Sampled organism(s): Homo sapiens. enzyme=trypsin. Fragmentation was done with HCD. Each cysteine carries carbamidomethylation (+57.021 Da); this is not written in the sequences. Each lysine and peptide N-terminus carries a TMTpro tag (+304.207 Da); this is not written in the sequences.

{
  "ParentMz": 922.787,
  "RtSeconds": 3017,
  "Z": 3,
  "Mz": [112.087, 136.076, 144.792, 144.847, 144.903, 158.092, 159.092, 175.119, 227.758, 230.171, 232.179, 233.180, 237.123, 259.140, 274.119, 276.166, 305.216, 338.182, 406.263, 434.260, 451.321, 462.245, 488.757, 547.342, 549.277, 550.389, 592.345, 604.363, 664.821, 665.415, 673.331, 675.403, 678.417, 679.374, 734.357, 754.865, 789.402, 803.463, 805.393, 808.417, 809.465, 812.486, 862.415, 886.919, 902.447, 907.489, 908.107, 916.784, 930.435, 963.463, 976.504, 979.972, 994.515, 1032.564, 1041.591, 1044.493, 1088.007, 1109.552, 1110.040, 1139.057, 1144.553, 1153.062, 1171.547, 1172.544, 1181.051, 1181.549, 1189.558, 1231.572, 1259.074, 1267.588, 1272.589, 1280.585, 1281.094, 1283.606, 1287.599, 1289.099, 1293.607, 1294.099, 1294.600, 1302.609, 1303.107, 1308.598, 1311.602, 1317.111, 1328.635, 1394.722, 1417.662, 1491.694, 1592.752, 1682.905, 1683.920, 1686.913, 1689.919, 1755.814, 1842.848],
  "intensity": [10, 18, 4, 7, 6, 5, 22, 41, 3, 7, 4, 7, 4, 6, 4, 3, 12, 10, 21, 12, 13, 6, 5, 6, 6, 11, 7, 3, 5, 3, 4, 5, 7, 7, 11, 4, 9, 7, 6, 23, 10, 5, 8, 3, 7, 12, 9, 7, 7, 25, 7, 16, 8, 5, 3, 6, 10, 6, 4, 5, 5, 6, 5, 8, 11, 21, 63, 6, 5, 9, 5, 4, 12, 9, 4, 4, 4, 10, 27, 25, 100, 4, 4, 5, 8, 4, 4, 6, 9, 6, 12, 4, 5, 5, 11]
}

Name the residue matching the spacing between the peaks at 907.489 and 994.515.
Between the peaks lies a gap of 87.026, matching serine (S), for which the residue mass is 87.032.

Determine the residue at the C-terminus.
That is arginine (R).

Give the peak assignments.
175.12 is y(1); 276.17 is y(2); 462.25 is y(3); 549.28 is y(4); 734.36 is y(6); 862.42 is y(7); 963.46 is y(8); 1189.56 is y(10); 673.33 is y(11)++; 754.87 is y(12)++; 805.39 is y(13)++; 886.92 is y(14)++; 930.44 is y(15)++; 979.97 is y(16)++; 1044.49 is y(17)++; 1088.01 is y(18)++; 1181.05 is y(19)++; 406.26 is b(1); 592.35 is b(2); 679.37 is b(3); 808.42 is b(4); 907.49 is b(5); 994.52 is b(6); 789.40 is b(10)++; 902.45 is b(12)++; 1109.55 is b(16)++; 1153.06 is b(17)++; 158.09 is y(1)-NH3; 259.14 is y(2)-NH3; 1171.55 is y(10)-H2O; 1172.54 is y(10)-NH3; 1328.64 is y(11)-NH3; 664.82 is y(11)-NH3++; 1491.69 is y(12)-NH3; 1592.75 is y(13)-NH3; 1755.81 is y(14)-NH3; 1842.85 is y(15)-NH3; 976.50 is b(6)-H2O; 1144.55 is b(17)-NH3++; 1287.60 is b(19)-H2O++; 916.78 is precursor-H2O+++; 274.12 is internal WS; 112.09 is immonium R-NH3; 136.08 is immonium Y; 159.09 is immonium W; 305.22 is tag ion; 1181.55 is y(19)++ isotope

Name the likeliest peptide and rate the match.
{"TWSEVSYTYRPETQGQSWTR": "99%"}

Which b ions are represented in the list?
b1, b2, b3, b4, b5, b6, b10, b12, b16 and b17.

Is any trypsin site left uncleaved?
The peptide contains none.

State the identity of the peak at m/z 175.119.
The signal at m/z 175.119 is annotated y(1): the last residue (R), charge 1+.